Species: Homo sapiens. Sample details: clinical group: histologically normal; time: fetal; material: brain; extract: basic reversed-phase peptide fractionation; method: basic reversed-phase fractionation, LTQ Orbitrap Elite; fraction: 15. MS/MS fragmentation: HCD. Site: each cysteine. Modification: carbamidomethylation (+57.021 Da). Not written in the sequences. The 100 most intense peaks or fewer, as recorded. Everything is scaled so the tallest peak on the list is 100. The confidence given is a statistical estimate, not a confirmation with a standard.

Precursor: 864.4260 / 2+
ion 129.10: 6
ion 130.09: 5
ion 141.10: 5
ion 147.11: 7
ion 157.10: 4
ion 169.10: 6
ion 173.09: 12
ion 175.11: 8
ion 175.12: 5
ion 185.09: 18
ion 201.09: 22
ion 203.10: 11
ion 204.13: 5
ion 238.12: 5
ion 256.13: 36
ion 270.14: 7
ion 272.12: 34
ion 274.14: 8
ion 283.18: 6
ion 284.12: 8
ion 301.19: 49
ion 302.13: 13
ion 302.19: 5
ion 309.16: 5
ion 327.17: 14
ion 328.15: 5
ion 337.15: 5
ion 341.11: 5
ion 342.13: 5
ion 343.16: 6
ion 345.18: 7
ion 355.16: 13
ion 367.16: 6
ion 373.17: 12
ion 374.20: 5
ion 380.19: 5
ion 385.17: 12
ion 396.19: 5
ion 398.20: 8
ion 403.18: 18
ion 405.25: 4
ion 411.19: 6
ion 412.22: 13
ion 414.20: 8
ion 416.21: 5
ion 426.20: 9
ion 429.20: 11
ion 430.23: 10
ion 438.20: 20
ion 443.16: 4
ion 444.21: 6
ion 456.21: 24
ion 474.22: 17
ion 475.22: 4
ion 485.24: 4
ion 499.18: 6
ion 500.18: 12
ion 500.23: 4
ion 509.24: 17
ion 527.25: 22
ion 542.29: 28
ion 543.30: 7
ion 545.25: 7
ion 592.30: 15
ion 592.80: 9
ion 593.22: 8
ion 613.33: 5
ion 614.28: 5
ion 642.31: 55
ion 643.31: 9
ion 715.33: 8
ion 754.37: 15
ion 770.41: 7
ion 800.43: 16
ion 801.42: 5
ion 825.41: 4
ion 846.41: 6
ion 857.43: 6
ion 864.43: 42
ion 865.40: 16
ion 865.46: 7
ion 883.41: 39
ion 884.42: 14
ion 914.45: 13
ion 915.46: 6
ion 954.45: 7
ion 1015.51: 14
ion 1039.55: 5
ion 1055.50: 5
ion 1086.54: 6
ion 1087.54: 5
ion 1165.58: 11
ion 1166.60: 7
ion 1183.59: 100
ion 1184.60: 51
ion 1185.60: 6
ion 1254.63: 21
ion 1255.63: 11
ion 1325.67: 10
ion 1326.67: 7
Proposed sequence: TTAEAAPATGSKPDEPGK
Confidence: confident
Modified residues: none
Formula: C72H118N20O29
Calculated monoisotopic mass: 1726.8374 Da
Matched intensity: 73%
Bond coverage: 16 of 17
Source protein: Neuromodulin (GAP43, P17677)
Protein positions: 86-103
Neutral mass: 1726.837 Da
Order not shown by the fragments: none
Assignments:
- 147.11: y1+
- 204.13: y2+
- 301.19: y3+
- 430.23: y4+
- 770.41: y7+
- 857.43: y8+
- 914.45: y9+
- 1015.51: y10+
- 1254.63: y13+
- 1325.67: y14+
- 203.10: b2+
- 274.14: b3+
- 403.18: b4+
- 474.22: b5+
- 545.25: b6+
- 642.31: b7+
- 1086.54: b12+
- 1183.59: b13+
- 592.30: b13++
- 129.10: y1-H2O+
- 130.09: y1-NH3+
- 283.18: y3-H2O+
- 412.22: y4-H2O+
- 754.37: y16-H2O++
- 185.09: b2-H2O+
- 256.13: b3-H2O+
- 385.17: b4-H2O+
- 456.21: b5-H2O+
- 527.25: b6-H2O+
- 1165.58: b13-H2O+
- 175.11: a2+
- 864.43: precursor++
- 141.10: int(AP-CO)
- 169.10: int(AP)
- 173.09: int(TA)
- 201.09: int(AE)
- 270.14: int(PAT)
- 272.12: int(AEA)
- 284.12: int(EPG)
- 302.13: int(TAE)
- 327.17: int(PATG)
- 342.13: int(PDE)
- 343.16: int(AEAA)
- 373.17: int(TAEA)
- 374.20: int(TGSK)
- 414.20: int(PATGS)
- 542.29: int(PATGSK)
- 302.19: y3+ 13C
- 475.22: b5+ 13C
- 543.30: int(PATGSK) 13C
- 592.80: b13++ 13C
- 643.31: b7+ 13C
- 915.46: y9+ 13C
- 1087.54: b12+ 13C
- 1166.60: b13-H2O+ 13C
- 1184.60: b13+ 13C
- 1185.60: b13+ 13C2
- 1255.63: y13+ 13C
- 1326.67: y14+ 13C